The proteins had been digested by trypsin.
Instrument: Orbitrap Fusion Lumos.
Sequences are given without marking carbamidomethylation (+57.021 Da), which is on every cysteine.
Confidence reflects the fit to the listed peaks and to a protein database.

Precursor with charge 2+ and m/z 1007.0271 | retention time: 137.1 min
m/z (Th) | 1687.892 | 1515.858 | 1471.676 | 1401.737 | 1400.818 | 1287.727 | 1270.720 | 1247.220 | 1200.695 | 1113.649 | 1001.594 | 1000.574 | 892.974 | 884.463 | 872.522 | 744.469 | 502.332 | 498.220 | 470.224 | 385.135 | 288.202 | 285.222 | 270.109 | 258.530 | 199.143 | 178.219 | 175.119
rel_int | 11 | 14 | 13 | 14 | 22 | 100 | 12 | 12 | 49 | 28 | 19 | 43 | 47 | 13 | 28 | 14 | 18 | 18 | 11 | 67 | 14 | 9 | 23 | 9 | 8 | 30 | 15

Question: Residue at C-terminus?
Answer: R, arginine.

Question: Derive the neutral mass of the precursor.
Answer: Result 2012.040 Da; calc: (m/z − 1.00728) × 2.

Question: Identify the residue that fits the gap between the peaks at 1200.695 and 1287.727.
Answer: They sit 87.032 apart, and that matches serine (S) (residue mass 87.032).

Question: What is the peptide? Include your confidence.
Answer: LDPGDDISSLQQEITILR, probability 0.99

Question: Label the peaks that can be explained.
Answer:
m/z 175.119: y1
m/z 270.109: internal DPG
m/z 288.202: y2
m/z 385.135: internal DPGD
m/z 470.224: a5
m/z 498.220: b5
m/z 502.332: y4
m/z 744.469: y6
m/z 872.522: y7
m/z 884.463: y16-NH3²⁺
m/z 892.974: y16²⁺
m/z 1000.574: y8
m/z 1113.649: y9
m/z 1200.695: y10
m/z 1270.720: y11-NH3
m/z 1287.727: y11
m/z 1400.818: y12
m/z 1515.858: y13
m/z 1687.892: y15

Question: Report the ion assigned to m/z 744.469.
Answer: The ion y6 accounts for m/z 744.469: the last 6 residues (EITILR), charge 1+.